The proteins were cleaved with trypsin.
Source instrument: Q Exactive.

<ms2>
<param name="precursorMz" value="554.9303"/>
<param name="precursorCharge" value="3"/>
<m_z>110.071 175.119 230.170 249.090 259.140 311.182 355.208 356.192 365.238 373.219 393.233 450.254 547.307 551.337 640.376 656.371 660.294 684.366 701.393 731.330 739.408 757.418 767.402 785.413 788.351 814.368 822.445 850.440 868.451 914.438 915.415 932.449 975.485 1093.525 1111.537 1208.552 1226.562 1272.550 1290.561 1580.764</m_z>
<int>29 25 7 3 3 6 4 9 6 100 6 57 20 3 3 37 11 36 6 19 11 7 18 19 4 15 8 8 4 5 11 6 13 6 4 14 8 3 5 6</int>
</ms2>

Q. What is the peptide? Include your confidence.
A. (tmt)-YGPHTM(ox)AGDDPTR
How sure: 99%
Not ruled out: none found

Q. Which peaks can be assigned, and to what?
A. [(110.071, "immonium H"), (175.119, "y1"), (230.170, "whole tag"), (249.090, "internal TM(ox)"), (259.140, "y2-NH3"), (355.208, "y3-H2O"), (356.192, "y3-NH3"), (365.238, "a1"), (373.219, "y3"), (393.233, "b1"), (450.254, "b2"), (547.307, "b3"), (656.371, "a4"), (660.294, "y6"), (684.366, "b4"), (731.330, "y7"), (757.418, "a5"), (767.402, "b5-H2O"), (785.413, "b5"), (814.368, "y8-CH4SO"), (868.451, "b6-CH4SO"), (914.438, "b6-H2O"), (915.415, "y9-CH4SO"), (932.449, "b6"), (1111.537, "b9-CH4SO"), (1226.562, "b10-CH4SO"), (1272.550, "b10-H2O"), (1290.561, "b10")]

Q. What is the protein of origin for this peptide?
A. Pyruvate dehydrogenase E1 component subunit alpha (pdhA, P60089), residues 270 to 282.

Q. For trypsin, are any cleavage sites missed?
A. The peptide contains none.